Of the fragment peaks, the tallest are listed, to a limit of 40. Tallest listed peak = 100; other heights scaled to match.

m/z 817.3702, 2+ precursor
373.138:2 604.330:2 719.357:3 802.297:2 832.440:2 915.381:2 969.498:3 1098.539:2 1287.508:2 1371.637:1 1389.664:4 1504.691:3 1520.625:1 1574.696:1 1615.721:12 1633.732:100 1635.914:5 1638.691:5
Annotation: 1633.732 parent; 1389.664 y12; 1504.691 y13; 719.357 y7; 969.498 y9; 915.381 b7; 1098.539 y10; 832.440 y8; 373.138 b3; 1287.508 b11; 604.330 y6; 802.297 b6
Putative IDs:
1. EDQYEHLDAADVTK, confident, 99%
Formula: C69H104N18O28
Intensity explained: 83%
Backbone bonds with an ion: 9 of 13
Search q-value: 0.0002
Observed mass: 1632.726 Da

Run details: The sample analysed here came from Mus musculus. The study examines the role of Lima1 in mouse embryos and pluripotent stem cells, including its control by the naive pluripotency circuit and its function in membrane blebbing and mitochondrial energetics. This proteomics dataset identifies potential Lima1 interactors by proximity-dependent biotinylation followed by enrichment of biotinylated peptides. Experimental condition: treatment: proximity-dependent biotinylation of Lima1 interactors; extract: anti-biotin antibody enrichment of biotinylated peptides. The protease used was trypsin. Mass spectrometer used: timsTOF Pro. Multiply charged fragments may be listed at their singly charged m/z, since the data were charge-deconvoluted.